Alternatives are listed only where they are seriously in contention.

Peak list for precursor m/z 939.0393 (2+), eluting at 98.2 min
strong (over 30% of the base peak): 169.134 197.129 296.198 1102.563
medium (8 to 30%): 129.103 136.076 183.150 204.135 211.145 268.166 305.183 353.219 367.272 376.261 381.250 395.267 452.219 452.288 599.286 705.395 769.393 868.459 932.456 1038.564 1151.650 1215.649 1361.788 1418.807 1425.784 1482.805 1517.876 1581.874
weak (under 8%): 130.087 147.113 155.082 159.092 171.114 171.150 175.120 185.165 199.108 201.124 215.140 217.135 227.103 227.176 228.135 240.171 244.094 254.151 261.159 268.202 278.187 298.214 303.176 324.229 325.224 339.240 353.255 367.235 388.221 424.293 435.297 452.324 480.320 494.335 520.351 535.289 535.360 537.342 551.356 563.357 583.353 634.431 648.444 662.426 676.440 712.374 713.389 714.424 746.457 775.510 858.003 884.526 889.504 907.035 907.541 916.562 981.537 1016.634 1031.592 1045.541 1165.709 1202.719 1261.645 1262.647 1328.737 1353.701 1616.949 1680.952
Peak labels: y(1)-H2O (129.103) | y(1)-NH3 (130.087) | Y immonium (136.076) | y(1) (147.113) | int(GP) (155.082) | a(2) (169.134) | int(LG) (171.114) | int(PI-CO) (183.150) | b(2) (197.129) | y(2) (204.135) | int(PI) (211.145) | int(IL) (227.176) | int(VGP) (254.151) | int(LF) (261.159) | int(GPI) (268.166) | a(3) (268.202) | b(3)-H2O (278.187) | b(3) (296.198) | y(3) (305.183) | int(PIL) (324.229) | int(PVVG) (353.219) | int(VGPI) (367.235) | a(4) (367.272) | int(GPIL) (381.250) | y(4)-CH4SO (388.221) | b(4) (395.267) | a(5) (424.293) | y(4) (452.219) | b(5) (452.288) | int(PILGL) (494.335) | y(5)-CH4SO (535.289) | int(PVVGPI) (563.357) | y(5) (599.286) | a(7) (634.431) | b(7) (662.426) | y(7)-CH4SO (705.395) | y(6) (712.374) | y(13) 2+ (713.389) | y(7) (769.393) | b(8) (775.510) | y(8)-CH4SO (868.459) | y(17) 2+ (889.504) | precursor-CH4SO 2+ (907.035) | precursor-CH4SO 2+ isotope (907.541) | y(8) (932.456) | y(9)-CH4SO (981.537) | y(10)-CH4SO (1038.564) | y(9) (1045.541) | y(10) (1102.563) | y(11)-CH4SO (1151.650) | b(12) (1165.709) | y(11) (1215.649) | y(12) (1328.737) | y(13)-CH4SO (1361.788) | y(14)-CH4SO (1418.807) | y(13) (1425.784) | y(14) (1482.805) | y(15)-CH4SO (1517.876) | y(15) (1581.874) | y(16)-CH4SO (1616.949) | y(16) (1680.952)
Putative peptide: VPVVGPILGLYGLFM[Oxidation]TGK
Confidence in the match: 0.99
Molecular formula: C90H145N19O22S
Precursor error: +5.8 ppm
Explained intensity: 83%
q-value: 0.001
Order not shown by the fragments: none

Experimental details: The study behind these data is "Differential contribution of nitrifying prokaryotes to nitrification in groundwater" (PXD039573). The peptides come from proteins digested with trypsin. For these measurements the instrument was Q Exactive HF and fragmentation was done by HCD.